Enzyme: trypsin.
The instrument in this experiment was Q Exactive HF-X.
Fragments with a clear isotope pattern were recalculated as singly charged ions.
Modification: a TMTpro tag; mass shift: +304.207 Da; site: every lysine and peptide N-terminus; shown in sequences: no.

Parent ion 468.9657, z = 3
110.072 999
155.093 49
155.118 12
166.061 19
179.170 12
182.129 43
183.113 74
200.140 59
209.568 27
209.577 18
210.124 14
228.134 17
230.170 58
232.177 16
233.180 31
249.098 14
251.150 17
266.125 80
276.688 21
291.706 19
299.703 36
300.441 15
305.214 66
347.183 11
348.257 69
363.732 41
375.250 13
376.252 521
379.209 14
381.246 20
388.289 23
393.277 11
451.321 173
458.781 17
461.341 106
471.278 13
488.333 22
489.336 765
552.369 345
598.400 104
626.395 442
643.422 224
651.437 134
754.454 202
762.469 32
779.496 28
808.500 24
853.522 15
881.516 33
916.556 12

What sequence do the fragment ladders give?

The neutral mass calculated from the precursor m/z 468.9657 and charge 3+ is 1403.875 Da.

Starting from water plus a proton (19.018), the y series reads from the C-terminus:
y1 451.321: +432.303 = K(+304.21)
y2 552.369: +101.048 = T
y3 651.437: +99.068 = V
y4 779.496: +128.059 = Q
y5 916.556: +137.060 = H
What remains between the final y ion and the whole peptide (MH+)? 488.33 = a gap consistent with A + L/I, after taking off the terminal +304.21

The b series is read from the N-terminus and starts from a proton (1.007):
b1 376.252: +375.245 = A with the terminal +304.21
b2 489.336: +113.084 = L/I
b3 626.395: +137.059 = H
b4 754.454: +128.059 = Q
b5 853.522: +99.068 = V
How far from the last b ion to MH+ minus water? 533.35 = a gap consistent with K(+304.21) + T

This spectrum was matched to AIHQVTK, which has a computed mass of 1403.875 Da. Telling L from I takes more than these masses.

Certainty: 99%
Fragment annotation: 110.072 H immonium, 489.336 b2, 376.252 b1, 626.395 b3, 552.369 y2, 754.454 b4, 451.321 y1, 651.437 y3, 461.341 a2, 598.400 a3, 266.125 int(HQ), 348.257 a1, 305.214 whole tag, 200.140 int(QV-CO), 762.469 y4-NH3, 779.496 y4, 276.688 y2++, 381.246 y4-H2O++, 228.134 int(QV), 251.150 int(IH), 458.781 y5++, 853.522 b5, 379.209 int(IHQ), 916.556 y5